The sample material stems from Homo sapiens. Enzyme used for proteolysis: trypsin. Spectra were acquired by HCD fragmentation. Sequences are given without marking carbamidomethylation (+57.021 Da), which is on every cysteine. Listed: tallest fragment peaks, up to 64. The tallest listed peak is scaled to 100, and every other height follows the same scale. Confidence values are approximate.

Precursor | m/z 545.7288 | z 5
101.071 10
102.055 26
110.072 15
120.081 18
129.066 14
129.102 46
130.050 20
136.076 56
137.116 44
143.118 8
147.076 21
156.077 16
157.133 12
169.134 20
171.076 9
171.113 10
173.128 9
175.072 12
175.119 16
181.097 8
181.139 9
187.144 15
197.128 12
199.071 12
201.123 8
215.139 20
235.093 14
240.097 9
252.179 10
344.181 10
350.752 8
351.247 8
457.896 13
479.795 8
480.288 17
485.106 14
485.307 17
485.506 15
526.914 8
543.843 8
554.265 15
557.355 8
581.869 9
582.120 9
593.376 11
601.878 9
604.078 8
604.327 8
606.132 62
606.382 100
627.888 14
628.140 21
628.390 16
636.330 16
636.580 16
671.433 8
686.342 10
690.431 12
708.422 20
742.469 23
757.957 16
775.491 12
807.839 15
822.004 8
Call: [Acetyl]-SSSPVNVKKLKVSELKEELKKRR
Match confidence: high, 99%
Could also be: none
PTMs: acetylation on the N-terminus | Error: +2.0 ppm | Share of listed intensity explained: 23% | Backbone bonds with an ion: 12 of 22 | From protein: Heterogeneous nuclear ribonucleoprotein U (HNRNPU, Q00839) | Position in protein: 2-24 | Observed mass: 2723.608 Da | Residues the ladder does not order: N6-V7, K8-L10, S13-L15, L19-R22
Peak identities:
175.119 → y1
350.752 → y5^2
479.795 → y7^2
543.843 → y8^2
708.422 → y11^2
757.957 → y12^2
822.004 → y13^2
671.433 → y16^3
742.469 → y18^3
775.491 → y19^3
807.839 → y20^3
485.106 → y20^5
130.050 → b1
199.071 → b2-H2O
102.055 → a1
485.307 → y20^5 iso1
485.506 → y20^5 iso2